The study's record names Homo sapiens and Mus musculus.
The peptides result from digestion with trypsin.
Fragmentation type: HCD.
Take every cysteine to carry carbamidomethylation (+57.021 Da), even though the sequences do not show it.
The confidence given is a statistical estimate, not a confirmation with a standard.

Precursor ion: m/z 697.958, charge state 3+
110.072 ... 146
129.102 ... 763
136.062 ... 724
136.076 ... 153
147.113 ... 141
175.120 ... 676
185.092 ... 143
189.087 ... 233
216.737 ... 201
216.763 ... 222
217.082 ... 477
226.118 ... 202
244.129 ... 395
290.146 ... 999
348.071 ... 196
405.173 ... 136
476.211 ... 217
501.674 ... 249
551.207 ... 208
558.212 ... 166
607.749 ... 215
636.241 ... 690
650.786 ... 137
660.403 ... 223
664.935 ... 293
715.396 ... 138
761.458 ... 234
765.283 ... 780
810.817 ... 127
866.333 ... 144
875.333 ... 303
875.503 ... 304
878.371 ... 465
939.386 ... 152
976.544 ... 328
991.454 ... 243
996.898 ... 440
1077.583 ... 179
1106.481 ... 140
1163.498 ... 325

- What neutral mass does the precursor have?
  By the relation M = (m/z − 1.00728) × 3, M is 2090.852 Da.

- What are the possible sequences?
  VN[Deamidated]KECCHGDLLECADDR (99%)

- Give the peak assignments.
  m/z 110.072: imm. H
m/z 175.120: y(1)
m/z 244.129: internal N[Deamidated]K
m/z 290.146: y(2)
m/z 405.173: y(3)
m/z 476.211: y(4)
m/z 551.207: b(9) 2+
m/z 607.749: b(10) 2+
m/z 636.241: y(5)
m/z 650.786: y(11) 2+
m/z 664.935: y(16) 3+
m/z 765.283: y(6)
m/z 810.817: y(13) 2+
m/z 866.333: y(14)-H2O 2+
m/z 875.333: y(14) 2+
m/z 878.371: y(7)
m/z 939.386: y(15) 2+
m/z 991.454: y(8)
m/z 996.898: y(16) 2+
m/z 1106.481: y(9)
m/z 1163.498: y(10)